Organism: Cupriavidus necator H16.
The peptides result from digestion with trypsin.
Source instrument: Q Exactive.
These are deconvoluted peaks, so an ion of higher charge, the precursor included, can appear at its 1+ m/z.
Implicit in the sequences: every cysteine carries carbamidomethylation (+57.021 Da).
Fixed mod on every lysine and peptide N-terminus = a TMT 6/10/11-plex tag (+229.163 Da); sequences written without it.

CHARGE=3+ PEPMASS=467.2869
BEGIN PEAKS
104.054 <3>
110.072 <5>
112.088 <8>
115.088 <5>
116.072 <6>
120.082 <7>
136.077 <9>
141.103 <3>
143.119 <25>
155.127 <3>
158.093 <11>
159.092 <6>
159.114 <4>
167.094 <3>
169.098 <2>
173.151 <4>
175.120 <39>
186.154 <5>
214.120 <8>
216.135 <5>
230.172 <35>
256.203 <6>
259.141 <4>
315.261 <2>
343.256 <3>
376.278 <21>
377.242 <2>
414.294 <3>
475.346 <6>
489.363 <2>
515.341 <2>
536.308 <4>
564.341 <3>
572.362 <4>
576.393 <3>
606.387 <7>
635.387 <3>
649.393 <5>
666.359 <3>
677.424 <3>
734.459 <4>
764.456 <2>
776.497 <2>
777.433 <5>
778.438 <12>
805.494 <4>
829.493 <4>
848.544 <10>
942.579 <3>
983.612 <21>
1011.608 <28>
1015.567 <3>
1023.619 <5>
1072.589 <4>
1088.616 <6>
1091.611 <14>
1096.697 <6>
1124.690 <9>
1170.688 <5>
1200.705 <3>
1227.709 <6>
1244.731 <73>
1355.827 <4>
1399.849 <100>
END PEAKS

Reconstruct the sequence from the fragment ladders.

With m/z 467.2869 and charge 3+, the precursor has a neutral mass of 1398.839 Da.

y ladder, read from the C-terminal end, beginning with water plus a proton (19.018):
y1 175.120: +156.102 = R
y 666.359: +491.239 = residues left unassigned
y 1023.619: +357.260 = K(+229.16)
Difference between MH+ and the last y ion: 376.23 = F with the terminal +229.16

Reading the b ions from the N-terminus, with a proton (1.007) as the start:
b1 377.242: +376.235 = F with the terminal +229.16
b 848.544: +471.302 = a gap, perhaps K(+229.16) + N
b 1011.608: +163.064 = Y
b 1124.690: +113.082 = L/I
Difference between MH+ less water and the last b ion: 257.15 = a gap, perhaps R + T

Joining the ladders at b 848.544 and y 666.359: 114.05 = perhaps N, or G + G
Joining the ladders at b 1124.690 and y 175.120: 101.04 = T

The steps fix FK<114.05>YLTR, where a mass stands for residues that they leave open. Leu and Ile weigh the same, so both are written L.

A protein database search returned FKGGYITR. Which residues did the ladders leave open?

114.05 = GG (calculated 114.043)
Whole peptide: calculated 1398.839 Da, measured 1398.839.

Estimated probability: 0.99
Assignments:
112.088  immonium R-NH3
120.082  immonium F
136.077  immonium Y
158.093  y1-NH3
175.120  y1
230.172  intact tag
259.141  y2-NH3
377.242  b1
666.359  y6
848.544  b4
983.612  a5
1011.608  b5
1023.619  y7
1096.697  a6
1124.690  b6
1399.849  precursor